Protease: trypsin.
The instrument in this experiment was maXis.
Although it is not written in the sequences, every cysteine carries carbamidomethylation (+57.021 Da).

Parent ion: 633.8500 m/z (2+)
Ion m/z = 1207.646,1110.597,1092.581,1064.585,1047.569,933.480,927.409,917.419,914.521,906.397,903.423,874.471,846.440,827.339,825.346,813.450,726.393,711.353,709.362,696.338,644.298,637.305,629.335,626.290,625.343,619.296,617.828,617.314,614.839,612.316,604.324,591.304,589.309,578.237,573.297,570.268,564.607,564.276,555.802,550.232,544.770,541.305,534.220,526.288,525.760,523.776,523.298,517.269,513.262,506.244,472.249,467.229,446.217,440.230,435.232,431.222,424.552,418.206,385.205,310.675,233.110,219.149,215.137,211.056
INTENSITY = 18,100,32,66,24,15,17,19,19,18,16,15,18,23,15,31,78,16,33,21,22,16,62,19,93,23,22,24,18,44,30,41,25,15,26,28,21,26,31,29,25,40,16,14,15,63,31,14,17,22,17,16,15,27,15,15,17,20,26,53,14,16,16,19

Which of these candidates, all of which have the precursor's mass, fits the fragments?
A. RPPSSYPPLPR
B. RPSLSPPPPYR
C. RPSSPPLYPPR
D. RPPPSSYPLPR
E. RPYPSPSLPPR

Answer: B
How many b and y ions does each candidate match? 3 for A, 7 for B, 3 for C, 3 for D and 3 for E.

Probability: 99%
Peak identities: 310.675 [b_6-H2O++], 385.205 [PSLS internal], 418.206 [y_3-NH3], 435.232 [y_3], 523.298 [b_5-H2O], 541.305 [b_5], 555.802 [y_10++], 612.316 [y_5-NH3], 625.343 [precursor-NH3++], 629.335 [y_5], 709.362 [y_6-NH3], 726.393 [y_6], 1064.585 [a_10], 1092.581 [b_10], 1110.597 [y_10]